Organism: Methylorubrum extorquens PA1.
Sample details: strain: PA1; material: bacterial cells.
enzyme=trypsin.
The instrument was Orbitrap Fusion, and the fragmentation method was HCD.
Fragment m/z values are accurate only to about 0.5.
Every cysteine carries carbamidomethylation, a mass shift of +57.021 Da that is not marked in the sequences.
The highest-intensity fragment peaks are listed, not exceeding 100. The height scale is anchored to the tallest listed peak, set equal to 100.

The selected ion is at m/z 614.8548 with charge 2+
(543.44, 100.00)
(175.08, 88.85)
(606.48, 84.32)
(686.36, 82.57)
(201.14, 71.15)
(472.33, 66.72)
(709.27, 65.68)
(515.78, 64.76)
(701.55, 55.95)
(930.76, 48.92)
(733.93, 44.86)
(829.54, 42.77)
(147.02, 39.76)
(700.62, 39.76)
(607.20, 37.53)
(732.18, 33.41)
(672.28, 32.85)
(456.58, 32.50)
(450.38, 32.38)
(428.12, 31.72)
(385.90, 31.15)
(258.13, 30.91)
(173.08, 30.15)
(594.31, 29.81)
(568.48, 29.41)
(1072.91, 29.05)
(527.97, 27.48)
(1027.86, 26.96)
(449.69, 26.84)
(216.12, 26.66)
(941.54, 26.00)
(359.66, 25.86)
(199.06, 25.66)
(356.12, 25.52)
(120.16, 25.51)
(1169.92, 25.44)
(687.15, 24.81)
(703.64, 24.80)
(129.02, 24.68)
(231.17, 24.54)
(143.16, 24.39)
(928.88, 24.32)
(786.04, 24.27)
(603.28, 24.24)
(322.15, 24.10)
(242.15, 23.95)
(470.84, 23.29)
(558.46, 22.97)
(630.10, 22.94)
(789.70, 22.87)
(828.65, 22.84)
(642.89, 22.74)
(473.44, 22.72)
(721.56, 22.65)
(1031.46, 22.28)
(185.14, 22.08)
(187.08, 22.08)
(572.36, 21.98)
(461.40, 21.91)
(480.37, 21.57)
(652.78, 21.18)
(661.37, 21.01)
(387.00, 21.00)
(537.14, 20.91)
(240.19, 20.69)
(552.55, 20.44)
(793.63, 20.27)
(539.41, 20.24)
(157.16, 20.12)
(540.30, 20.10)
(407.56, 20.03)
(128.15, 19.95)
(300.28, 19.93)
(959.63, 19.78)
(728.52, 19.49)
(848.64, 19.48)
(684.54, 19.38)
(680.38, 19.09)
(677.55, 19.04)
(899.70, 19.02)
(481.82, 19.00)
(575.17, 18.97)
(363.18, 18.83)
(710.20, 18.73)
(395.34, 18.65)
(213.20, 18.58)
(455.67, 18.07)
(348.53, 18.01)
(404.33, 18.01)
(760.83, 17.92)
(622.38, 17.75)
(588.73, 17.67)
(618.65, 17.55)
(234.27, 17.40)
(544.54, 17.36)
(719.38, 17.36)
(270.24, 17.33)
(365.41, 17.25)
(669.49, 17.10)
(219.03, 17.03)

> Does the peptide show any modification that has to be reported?
Negative.

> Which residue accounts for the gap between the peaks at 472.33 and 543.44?
Spacing 71.11 -> alanine (A), residue mass 71.04.

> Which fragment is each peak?
a1 = 129.02 | y1-H2O = 157.16 | y1 = 175.08 | a2 = 242.15 | b2 = 270.24 | y4 = 472.33 | y4 iso1 = 473.44 | y9 2+ = 480.37 | y5 = 543.44 | y5 iso1 = 544.54 | b6 = 686.36 | b9 = 941.54 | y9 = 959.63

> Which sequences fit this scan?
RITAEDAAILR (prob. 98%)